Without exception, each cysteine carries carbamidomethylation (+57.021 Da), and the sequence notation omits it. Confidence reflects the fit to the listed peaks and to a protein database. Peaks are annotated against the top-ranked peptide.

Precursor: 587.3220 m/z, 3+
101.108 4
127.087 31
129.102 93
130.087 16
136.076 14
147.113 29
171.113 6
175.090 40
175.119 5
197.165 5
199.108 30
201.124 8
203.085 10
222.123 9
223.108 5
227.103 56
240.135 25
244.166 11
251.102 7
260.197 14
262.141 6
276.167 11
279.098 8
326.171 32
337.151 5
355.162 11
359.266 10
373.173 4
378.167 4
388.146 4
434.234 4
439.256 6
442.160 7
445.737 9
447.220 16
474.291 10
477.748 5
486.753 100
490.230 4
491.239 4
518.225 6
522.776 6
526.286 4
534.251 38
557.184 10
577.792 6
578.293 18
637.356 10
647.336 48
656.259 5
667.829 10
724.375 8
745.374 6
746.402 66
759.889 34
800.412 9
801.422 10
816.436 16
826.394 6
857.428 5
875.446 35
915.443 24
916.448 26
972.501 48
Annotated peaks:
* 175.12 = y1+ +R
* 276.17 = y2+ +T
* 445.74 = y7++
* 667.83 = y11++
* 724.38 = y12++ +I
* 759.89 = y13++ +A
* 816.44 = y14++ +L
* 101.11 = a1+
Top candidate: KLAITEVDLERSETR - highly likely, 90%
Chemical formula: C74H130N22O27
Matched intensity: 8%
Backbone bonds with an ion: 7 of 14
Protein: Tropomyosin (DPMN_114642, A0A9D4QRY0)
Observed mass: 1758.944 Da
Order not fixed by the main ion series: T5-D8, L9-E13
Further peaks fit a co-eluting peptide: AMPEVLSGQDK [z=2] - y1+ 147.11, b2+ 203.09, y2+ 262.14, y4+ 447.22, y5+ 534.25, y6+ 647.34, y7+ 746.40, y8+ 875.45, y9+ 972.50

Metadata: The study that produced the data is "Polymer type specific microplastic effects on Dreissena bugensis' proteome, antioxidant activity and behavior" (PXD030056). Sample from Dreissena rostriformis bugensis. The sample: material: digestive gland. The protein sample was treated with trypsin for digestion. Acquisition was done on Q Exactive HF-X.